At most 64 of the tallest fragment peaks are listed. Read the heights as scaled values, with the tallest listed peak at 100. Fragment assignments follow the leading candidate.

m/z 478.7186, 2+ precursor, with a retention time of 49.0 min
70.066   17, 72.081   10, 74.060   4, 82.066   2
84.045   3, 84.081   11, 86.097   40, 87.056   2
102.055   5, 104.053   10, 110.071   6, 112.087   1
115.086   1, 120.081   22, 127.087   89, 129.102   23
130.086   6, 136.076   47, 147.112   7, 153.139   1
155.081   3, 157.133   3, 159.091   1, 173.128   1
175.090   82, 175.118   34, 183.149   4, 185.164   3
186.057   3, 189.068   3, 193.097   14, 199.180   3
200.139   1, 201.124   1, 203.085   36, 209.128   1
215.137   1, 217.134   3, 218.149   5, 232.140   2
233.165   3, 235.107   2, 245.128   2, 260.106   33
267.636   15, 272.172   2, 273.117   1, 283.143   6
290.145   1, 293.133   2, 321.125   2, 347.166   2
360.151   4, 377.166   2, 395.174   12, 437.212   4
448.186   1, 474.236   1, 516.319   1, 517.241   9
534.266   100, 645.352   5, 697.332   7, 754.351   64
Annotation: y1 +R at 175.118, y2 +D at 290.145, y3 +F at 437.212, y4 +P at 534.266, y4^2+ at 267.636, y5 +Y at 697.332, y6 +G at 754.351, b2 +AM at 203.085, b3 +G at 260.106, y2-NH3 at 273.117, y4-NH3 at 517.241, a2 at 175.090, internal MG at 189.068, internal PF-CO at 217.134, internal PF at 245.128, Imm-P at 70.066, Imm-M at 104.053, Imm-R-NH3 at 112.087, Imm-F at 120.081, Imm-Y at 136.076
Proposed sequence: AMGYPFDR
Confidence in the match: 99%
Other candidates: -
Modifications: none
Calculated monoisotopic mass: 955.4222 Da
Residues the ladder does not order: A1-M2

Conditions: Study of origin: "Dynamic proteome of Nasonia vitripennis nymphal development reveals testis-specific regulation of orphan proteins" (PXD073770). Organism: Nasonia vitripennis. Peptides were produced with trypsin as the protease. Instrument of acquisition: Q Exactive HF.